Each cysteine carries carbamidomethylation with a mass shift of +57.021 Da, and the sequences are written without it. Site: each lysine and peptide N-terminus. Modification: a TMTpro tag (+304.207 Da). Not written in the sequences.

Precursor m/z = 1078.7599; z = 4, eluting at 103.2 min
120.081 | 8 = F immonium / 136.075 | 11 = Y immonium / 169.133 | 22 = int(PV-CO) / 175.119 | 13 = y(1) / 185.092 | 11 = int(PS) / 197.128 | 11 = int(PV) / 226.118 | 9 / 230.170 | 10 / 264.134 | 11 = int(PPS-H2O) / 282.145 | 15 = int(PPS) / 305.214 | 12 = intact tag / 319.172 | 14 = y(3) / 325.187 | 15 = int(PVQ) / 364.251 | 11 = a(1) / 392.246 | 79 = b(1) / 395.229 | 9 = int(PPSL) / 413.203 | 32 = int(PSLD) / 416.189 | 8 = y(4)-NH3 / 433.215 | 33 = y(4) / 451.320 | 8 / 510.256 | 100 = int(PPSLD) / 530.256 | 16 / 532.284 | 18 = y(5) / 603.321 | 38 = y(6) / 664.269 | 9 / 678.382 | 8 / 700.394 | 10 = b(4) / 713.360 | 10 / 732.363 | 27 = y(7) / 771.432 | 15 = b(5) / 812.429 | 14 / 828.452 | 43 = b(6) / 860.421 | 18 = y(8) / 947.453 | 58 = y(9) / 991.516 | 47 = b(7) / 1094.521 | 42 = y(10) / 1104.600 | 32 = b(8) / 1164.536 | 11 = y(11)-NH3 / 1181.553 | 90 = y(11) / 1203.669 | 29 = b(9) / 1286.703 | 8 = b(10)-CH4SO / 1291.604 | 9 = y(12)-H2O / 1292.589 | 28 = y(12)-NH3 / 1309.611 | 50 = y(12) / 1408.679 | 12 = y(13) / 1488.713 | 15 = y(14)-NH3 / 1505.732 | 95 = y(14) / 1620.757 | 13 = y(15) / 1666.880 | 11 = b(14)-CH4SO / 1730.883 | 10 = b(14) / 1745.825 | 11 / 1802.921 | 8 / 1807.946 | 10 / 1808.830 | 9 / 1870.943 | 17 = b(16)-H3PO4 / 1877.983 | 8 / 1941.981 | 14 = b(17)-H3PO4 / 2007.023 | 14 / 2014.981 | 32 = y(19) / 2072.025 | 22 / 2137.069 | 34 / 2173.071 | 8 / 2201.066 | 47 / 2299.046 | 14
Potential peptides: {"SPPNAGYLVM[Oxidation]VSHGAS[Phospho]AEEPPSLDPVQSFSQEAVNSGR": 0.65, "SPPNAGYLVM[Oxidation]VS[Phospho]HGASAEEPPSLDPVQSFSQEAVNSGR": 0.20, "SPPNAGYLVM[Oxidation]VSHGASAEEPPS[Phospho]LDPVQSFSQEAVNSGR": 0.10}
Too few site-determining ions to place the modification firmly.

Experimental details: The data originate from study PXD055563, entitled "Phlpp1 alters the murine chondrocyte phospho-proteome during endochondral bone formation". Sample: Mus musculus. Experimental condition: material: chondrocytes; extract: phosphopeptide enriched (Fe-NTA); fraction: 09. enzyme=trypsin. Run on Orbitrap Fusion Lumos.